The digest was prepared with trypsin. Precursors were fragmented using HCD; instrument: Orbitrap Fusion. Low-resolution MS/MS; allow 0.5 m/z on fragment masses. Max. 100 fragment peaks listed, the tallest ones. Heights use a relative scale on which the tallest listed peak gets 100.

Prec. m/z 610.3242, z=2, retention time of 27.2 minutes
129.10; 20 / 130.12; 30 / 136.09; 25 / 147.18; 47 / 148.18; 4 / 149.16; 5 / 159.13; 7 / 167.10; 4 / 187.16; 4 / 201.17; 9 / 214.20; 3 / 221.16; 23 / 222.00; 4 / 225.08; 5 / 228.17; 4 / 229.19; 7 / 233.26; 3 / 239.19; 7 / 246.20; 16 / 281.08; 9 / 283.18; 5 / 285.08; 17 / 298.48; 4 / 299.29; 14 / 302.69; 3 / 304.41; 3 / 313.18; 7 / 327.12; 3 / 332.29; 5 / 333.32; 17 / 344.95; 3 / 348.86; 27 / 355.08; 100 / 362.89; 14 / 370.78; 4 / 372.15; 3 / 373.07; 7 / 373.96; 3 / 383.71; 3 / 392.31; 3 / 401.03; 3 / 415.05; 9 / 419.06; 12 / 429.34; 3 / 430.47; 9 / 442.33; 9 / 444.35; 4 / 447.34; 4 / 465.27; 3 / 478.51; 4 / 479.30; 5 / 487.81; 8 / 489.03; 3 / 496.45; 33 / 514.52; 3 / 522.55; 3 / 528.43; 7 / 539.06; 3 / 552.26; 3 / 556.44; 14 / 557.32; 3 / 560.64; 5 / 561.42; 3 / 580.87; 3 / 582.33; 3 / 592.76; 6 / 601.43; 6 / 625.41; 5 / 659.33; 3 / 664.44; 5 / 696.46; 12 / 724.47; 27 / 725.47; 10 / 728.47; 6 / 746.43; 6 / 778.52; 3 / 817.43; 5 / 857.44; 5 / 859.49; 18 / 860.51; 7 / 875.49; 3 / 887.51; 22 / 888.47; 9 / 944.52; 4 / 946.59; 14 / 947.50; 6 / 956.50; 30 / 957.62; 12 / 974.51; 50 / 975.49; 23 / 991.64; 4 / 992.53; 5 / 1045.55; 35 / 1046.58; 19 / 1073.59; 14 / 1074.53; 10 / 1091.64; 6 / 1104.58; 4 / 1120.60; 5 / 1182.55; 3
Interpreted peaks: 129.10 -> y1-H2O, 130.12 -> y1-NH3, 136.09 -> immonium Y, 147.18 -> y1, 201.17 -> a2, 246.20 -> y2, 333.32 -> y3, 362.89 -> b7++, 442.33 -> b4, 479.30 -> y4-NH3, 496.45 -> y4 or y9++, 556.44 -> b5, 557.32 -> b5 isotope, 601.43 -> prec-H2O++, 625.41 -> a6, 664.44 -> y6, 696.46 -> a7, 724.47 -> b7, 725.47 -> b7 isotope, 778.52 -> y7, 859.49 -> a8, 887.51 -> b8, 888.47 -> b8 isotope, 956.50 -> b9-H2O, 957.62 -> b9-H2O isotope, 974.51 -> b9, 975.49 -> b9 isotope, 991.64 -> y9, 1073.59 -> b10, 1074.53 -> b10 isotope, 1120.60 -> y10
Best candidate: VEGRNPAYSVK - near certain
PTMs: none
Monoisotopic mass: 1218.6357 Da
Precursor error: -1.5 ppm
Intensity explained: 48%
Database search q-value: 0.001
Observed mass: 1218.634 Da